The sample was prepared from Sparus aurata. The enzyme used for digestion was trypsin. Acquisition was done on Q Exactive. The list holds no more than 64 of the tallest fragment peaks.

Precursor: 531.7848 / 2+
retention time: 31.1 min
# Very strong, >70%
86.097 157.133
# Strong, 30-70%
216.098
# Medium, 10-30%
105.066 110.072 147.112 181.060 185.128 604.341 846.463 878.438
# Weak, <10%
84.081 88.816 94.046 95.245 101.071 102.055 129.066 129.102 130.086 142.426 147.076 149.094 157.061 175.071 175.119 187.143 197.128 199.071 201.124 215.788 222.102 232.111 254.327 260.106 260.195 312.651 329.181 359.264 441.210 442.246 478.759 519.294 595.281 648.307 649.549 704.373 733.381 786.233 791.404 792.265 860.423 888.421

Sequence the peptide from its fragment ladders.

For the precursor at m/z 531.7848 in charge state 2+, the neutral mass is 1061.555 Da.

Stepping through the y ions from the C-terminus, beginning from water plus a proton (19.018):
y1 147.112: +128.094 = K
y2 260.195: +113.083 = L/I
y3 359.264: +99.069 = V
y4 519.294: +160.030 = C(+57.02)
y6 704.373: +185.079 = possibly A + N, or G + Q
y7 791.404: +87.031 = S
y8 878.438: +87.034 = S
From the final y ion to the full peptide (MH+): 184.12 = possibly A + L/I

Reading, N- to C-terminus: <184.12>SS<185.079>C[Carbamidomethyl]VLK (unresolved stretches are given as masses). Read L as L or I.

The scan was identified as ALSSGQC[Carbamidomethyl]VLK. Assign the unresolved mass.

184.12 = AL (calculated 184.121)
185.079 = GQ (calculated 185.080)
Whole peptide: calculated 1061.554 Da, measured 1061.555.

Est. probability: 99%
Fragment matches: 84.081 (immonium K-NH3), 86.097 (immonium L/I), 101.071 (immonium Q), 129.102 (y1-H2O), 130.086 (y1-NH3), 147.076 (internal SS-CO), 147.112 (y1), 157.061 (internal SS-H2O), 157.133 (a2), 175.071 (internal SS), 185.128 (b2), 201.124 (internal LS), 232.111 (internal C[Carbamidomethyl]V-CO), 260.106 (internal C[Carbamidomethyl]V), 260.195 (y2), 359.264 (y3), 519.294 (y4), 704.373 (y6), 791.404 (y7), 860.423 (y8-H2O), 878.438 (y8)